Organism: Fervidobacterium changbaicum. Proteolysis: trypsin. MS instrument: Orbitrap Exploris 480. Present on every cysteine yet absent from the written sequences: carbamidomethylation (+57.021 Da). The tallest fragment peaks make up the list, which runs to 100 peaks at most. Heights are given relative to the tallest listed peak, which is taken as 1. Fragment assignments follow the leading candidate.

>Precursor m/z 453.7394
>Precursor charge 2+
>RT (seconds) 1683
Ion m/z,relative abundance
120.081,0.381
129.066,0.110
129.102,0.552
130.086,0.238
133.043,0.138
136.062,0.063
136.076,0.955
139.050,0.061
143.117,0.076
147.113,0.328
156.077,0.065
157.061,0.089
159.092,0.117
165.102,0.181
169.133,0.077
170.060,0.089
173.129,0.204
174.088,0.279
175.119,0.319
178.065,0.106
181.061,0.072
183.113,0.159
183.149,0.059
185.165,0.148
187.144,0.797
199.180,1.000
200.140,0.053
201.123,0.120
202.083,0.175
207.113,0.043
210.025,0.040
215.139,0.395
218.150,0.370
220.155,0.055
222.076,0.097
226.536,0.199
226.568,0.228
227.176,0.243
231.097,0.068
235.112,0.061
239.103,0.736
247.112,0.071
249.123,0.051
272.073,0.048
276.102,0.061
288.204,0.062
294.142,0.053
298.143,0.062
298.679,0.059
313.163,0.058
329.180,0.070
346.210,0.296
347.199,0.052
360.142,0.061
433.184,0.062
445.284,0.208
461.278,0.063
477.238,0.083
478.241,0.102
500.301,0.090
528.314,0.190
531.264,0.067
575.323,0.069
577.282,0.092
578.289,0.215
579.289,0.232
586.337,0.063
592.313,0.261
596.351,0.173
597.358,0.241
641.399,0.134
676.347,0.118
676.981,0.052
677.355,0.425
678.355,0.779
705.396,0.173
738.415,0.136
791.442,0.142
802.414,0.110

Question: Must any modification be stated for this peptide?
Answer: Affirmative: oxidation on M4.

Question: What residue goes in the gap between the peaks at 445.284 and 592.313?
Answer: gap=147.029; residue=methionine (M) with oxidation; residue mass=147.035

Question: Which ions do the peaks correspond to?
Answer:
  147.113 y1 +K
  218.150 y2 +A
  346.210 y4 +GA
  445.284 y5 +V
  592.313 y6 +M[Oxidation]
  705.396 y7 +L
  202.083 b2 +NS
  129.102 y1-H2O
  130.086 y1-NH3
  200.140 y2-H2O
  201.123 y2-NH3
  329.180 y4-NH3
  528.314 y6-CH4SO
  641.399 y7-CH4SO
  298.143 b3-NH3
  174.088 a2

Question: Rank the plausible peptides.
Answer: NSLM[Oxidation]VGAAK
Match confidence: very high, 99%
Could also be: n/a

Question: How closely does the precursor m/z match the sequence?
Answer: Taking 453.7393 as the calculated m/z, the error equals +0.2 ppm.

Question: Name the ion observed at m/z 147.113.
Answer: At m/z 147.113 the ion is y1, which denotes the last residue (K), charge 1+.

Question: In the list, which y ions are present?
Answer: y1, y2, y4, y5, y6 and y7.